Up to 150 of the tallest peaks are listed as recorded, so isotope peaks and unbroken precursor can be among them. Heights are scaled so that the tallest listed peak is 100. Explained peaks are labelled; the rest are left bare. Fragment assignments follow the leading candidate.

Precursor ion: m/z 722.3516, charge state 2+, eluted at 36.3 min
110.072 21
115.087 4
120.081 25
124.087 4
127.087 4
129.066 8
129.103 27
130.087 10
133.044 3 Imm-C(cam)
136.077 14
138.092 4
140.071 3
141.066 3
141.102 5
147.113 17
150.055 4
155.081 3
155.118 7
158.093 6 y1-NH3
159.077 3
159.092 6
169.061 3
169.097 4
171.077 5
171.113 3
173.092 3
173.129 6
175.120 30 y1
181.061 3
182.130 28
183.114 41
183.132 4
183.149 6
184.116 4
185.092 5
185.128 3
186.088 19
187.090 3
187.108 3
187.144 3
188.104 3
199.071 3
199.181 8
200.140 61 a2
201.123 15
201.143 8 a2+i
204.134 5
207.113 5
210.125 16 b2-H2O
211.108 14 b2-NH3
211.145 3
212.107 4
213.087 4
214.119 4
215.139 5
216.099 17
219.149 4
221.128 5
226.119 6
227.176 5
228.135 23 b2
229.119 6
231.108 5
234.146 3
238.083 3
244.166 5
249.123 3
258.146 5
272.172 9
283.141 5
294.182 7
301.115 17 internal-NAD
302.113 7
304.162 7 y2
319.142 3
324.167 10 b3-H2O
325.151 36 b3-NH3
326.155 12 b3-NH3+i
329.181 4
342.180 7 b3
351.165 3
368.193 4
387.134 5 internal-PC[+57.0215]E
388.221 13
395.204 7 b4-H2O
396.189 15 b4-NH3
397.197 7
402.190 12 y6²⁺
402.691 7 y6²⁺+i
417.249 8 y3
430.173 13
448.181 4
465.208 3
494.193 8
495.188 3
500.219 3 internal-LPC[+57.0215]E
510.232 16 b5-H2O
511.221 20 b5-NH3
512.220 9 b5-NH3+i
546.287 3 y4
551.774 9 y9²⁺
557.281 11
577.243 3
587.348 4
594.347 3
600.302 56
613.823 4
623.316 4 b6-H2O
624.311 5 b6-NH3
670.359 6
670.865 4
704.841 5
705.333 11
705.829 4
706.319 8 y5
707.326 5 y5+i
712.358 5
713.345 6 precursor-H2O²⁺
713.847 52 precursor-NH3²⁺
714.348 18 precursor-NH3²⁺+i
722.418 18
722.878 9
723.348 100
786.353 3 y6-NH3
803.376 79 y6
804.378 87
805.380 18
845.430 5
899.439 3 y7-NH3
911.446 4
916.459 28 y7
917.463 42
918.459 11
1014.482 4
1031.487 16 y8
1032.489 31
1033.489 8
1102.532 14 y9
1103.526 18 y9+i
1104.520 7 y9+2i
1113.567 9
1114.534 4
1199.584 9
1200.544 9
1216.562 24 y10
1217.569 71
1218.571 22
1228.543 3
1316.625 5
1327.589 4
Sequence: QVNADLPC[+57.0215]EIER 99%
Molecular formula: C59H98N18O22S; Calculated monoisotopic mass: 1442.6824 Da; Error: +4.3 ppm; Matched intensity: 37%; Backbone bonds with an ion: 10 of 11; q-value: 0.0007; Taxon: Homo sapiens; Peptide ends: one end was not made by the enzyme

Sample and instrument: This sample is of Homo sapiens origin. Proteins were proteolysed with trypsin. Mass spectrometer Q Exactive, fragmentation HCD.